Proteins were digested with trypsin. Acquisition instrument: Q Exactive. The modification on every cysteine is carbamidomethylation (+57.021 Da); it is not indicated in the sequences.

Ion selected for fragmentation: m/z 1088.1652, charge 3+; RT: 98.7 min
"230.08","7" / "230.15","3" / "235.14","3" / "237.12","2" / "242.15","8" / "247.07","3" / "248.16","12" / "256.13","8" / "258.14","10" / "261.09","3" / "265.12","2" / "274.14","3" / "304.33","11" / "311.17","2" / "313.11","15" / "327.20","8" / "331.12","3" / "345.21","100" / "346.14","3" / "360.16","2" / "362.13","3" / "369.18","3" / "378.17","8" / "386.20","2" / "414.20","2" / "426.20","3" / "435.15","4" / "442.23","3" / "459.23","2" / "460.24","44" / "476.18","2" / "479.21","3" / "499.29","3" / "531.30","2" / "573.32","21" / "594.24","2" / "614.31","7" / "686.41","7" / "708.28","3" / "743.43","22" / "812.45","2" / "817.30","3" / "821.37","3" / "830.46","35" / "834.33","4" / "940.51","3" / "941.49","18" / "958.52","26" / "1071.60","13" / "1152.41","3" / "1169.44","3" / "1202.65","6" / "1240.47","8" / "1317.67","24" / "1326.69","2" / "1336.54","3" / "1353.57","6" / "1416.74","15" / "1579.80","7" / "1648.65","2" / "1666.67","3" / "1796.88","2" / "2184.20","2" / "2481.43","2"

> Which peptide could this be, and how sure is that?
VSSMEGNEGYDALNDTYVDMIQSGIIDPTK [99%]

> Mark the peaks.
y(2) at 248.16, y(3) at 345.21, y(4) at 460.24, y(5) at 573.32, y(6) at 686.41, y(7) at 743.43, y(8) at 830.46, y(9) at 958.52, y(10) at 1071.60, y(11) at 1202.65, y(12) at 1317.67, y(13) at 1416.74, y(14) at 1579.80, b(3) at 274.14, b(8) at 834.33, b(11) at 1169.44, b(12) at 1240.47, b(13) at 1353.57, y(2)-18 at 230.15, y(3)-18 at 327.20, y(4)-18 at 442.23, y(8)-18 at 812.45, y(9)-18 at 940.51, y(9)-17 at 941.49, b(3)-18 at 256.13, b(8)-17 at 817.30, b(11)-17 at 1152.41, b(13)-17 at 1336.54, internal ND at 230.08, internal TY-28 at 237.12, internal IQ at 242.15, internal DM at 247.07, internal SGI at 258.14, internal ME at 261.09, internal TY at 265.12, internal NDT-18 at 313.11, internal NDT at 331.12, internal VDM at 346.14, internal DMI at 360.16, internal YVD at 378.17, internal IQSG at 386.20, internal DALN at 414.20, internal SSME at 435.15, internal VDMI at 459.23, internal DTYV at 479.21

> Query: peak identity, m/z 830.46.
Peak m/z 830.46 -> y(8): the last 8 residues (SGIIDPTK), charge 1+.